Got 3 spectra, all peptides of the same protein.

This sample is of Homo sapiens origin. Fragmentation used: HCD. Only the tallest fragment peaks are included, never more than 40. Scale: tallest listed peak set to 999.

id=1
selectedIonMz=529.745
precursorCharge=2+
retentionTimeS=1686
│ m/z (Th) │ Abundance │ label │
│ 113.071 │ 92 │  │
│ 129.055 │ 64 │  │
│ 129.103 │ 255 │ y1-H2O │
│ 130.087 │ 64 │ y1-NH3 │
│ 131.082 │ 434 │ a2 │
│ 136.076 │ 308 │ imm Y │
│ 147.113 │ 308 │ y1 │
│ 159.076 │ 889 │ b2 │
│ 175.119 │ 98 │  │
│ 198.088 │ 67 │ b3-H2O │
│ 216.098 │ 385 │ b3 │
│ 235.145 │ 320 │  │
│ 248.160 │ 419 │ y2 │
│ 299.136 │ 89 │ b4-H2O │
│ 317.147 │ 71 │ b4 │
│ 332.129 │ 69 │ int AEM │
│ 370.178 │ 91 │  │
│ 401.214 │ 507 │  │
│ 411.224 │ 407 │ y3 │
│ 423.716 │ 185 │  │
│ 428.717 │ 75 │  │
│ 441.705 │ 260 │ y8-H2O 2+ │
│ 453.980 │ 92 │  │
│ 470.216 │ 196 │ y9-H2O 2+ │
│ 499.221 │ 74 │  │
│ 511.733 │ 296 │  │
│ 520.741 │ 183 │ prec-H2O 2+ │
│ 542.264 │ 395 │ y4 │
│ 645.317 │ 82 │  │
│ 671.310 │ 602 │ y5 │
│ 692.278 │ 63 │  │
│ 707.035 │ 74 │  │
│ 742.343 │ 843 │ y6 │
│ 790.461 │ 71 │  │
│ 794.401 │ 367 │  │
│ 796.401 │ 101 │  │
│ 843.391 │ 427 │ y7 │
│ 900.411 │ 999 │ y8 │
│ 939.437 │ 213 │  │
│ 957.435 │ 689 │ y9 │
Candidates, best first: {"TGGTAEMYTK": "almost certain, 99%"}

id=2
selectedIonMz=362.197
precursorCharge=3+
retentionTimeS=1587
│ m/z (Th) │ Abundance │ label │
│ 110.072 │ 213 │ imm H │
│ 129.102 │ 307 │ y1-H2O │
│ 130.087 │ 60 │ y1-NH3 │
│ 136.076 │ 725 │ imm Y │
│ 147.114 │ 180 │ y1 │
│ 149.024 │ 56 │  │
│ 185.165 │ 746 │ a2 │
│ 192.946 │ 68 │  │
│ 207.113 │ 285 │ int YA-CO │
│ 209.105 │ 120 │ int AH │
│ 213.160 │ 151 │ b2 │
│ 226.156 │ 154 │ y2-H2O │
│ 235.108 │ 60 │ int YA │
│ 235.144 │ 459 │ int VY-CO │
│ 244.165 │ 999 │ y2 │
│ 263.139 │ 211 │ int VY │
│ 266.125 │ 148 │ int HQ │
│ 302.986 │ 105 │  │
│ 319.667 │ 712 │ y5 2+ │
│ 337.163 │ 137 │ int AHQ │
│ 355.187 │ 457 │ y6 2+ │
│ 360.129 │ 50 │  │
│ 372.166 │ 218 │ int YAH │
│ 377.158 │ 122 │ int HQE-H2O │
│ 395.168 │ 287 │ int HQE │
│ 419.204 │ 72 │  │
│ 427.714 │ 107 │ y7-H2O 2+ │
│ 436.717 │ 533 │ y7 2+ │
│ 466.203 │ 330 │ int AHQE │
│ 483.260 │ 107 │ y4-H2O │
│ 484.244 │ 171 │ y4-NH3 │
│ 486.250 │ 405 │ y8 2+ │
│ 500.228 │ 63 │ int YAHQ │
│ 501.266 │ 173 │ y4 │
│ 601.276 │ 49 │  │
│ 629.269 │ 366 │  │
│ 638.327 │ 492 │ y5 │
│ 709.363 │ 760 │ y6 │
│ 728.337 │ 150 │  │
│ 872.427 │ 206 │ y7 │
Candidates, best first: {"IVYAHQEPK": "almost certain, 99%"}

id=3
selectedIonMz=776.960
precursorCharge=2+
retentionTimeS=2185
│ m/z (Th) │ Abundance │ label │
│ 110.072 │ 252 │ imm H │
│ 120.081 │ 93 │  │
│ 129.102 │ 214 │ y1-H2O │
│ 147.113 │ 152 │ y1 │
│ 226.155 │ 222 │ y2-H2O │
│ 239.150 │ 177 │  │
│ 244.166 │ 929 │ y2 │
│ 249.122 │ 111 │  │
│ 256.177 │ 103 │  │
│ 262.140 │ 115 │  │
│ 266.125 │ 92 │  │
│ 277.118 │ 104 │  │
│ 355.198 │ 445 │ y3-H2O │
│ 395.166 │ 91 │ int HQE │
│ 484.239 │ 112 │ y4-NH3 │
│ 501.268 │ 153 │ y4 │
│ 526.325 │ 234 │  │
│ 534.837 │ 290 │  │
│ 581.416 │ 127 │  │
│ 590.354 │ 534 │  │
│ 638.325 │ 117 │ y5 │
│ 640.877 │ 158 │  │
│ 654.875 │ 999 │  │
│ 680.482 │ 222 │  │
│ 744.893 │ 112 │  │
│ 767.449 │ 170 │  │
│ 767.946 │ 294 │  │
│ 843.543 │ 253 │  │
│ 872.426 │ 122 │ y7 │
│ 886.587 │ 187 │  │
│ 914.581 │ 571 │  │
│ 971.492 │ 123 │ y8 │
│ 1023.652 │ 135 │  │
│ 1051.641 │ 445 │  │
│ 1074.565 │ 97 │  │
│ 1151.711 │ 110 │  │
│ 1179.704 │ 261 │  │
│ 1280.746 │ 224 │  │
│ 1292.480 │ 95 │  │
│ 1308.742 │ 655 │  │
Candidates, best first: {"KKVLIVYAHQEPK": "highly likely, 90%"}

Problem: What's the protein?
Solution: Ribosyldihydronicotinamide dehydrogenase [quinone] (NQO2, P16083).

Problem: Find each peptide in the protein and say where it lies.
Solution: KKVLIVYAHQEPK (4-16), IVYAHQEPK (8-16), TGGTAEMYTK (149-158).

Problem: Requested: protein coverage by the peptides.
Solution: 23/231 residues (10%).